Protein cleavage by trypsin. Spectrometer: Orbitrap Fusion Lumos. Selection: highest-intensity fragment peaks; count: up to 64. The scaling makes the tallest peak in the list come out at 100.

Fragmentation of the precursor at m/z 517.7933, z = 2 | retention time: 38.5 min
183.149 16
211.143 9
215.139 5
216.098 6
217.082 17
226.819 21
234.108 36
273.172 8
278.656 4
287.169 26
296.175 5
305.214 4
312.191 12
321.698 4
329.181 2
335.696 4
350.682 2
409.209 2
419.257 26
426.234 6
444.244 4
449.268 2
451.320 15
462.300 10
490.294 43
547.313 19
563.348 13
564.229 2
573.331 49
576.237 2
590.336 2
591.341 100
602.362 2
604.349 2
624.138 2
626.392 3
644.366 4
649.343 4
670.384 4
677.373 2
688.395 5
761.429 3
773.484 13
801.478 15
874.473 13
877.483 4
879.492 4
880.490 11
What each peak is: 234.108 is y2 +TN | 444.244 is y4 +PI | 419.257 is b1 +[TMTpro]-N | 490.294 is b2 +A | 591.341 is b3 +T | 688.395 is b4 +P | 801.478 is b5 +I | 216.098 is y2-H2O | 217.082 is y2-NH3 | 329.181 is y3-H2O | 426.234 is y4-H2O | 573.331 is b3-H2O | 670.384 is b4-H2O | 462.300 is a2 | 563.348 is a3 | 773.484 is a5 | 183.149 is int. PI-CO | 211.143 is int. PI | 215.139 is int. IT | 312.191 is int. TPI | 305.214 is cleaved tag
First choice: [TMTpro]-NATPITN
ID confidence: very likely, 95%
Elemental formula: C38[13C]7H76N10[15N]2O15
Calculated mass: 1033.5729 Da
Precursor error: -0.8 ppm
Matched intensity: 69%
Bond coverage: 5 of 6
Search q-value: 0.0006
Specificity: one end was not made by the enzyme